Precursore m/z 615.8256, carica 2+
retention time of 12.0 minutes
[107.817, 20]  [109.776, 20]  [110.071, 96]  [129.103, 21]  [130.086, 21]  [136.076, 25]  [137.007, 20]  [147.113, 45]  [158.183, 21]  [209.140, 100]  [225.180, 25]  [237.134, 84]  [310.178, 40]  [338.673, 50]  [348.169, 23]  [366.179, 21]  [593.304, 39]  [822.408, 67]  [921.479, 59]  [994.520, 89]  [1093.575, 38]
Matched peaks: imm H = 110.071, y1-H2O = 129.103, y1-NH3 = 130.086, imm Y = 136.076, y1 = 147.113, a2 = 209.140, b2 = 237.134, y2 = 310.178, b6-H2O^2+ = 338.673, b3-H2O = 348.169, b3 = 366.179, b5 = 593.304, b7 = 822.408, b8 = 921.479, y8 = 994.520
Assignment: HVENITQVYK
Confidence: very high, 99%
Modified residues: none
Theoretical neutral mass: 1229.6404 Da
Matched intensity: 85%
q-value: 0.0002
Protein: Formate--tetrahydrofolate ligase (fhs, A0A4P9C900)
Residues: 365-374

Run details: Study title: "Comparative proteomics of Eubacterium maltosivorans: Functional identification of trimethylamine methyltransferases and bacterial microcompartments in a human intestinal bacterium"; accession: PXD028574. The sample is from Eubacterium maltosivorans. Sample conditions: material: cells; medium: basal medium with 2.5 g/L peptone and 2.5 g/L yeast extract; time: late exponential phase. Proteins were cut into peptides with trypsin. Setup: Orbitrap Exploris 480, HCD.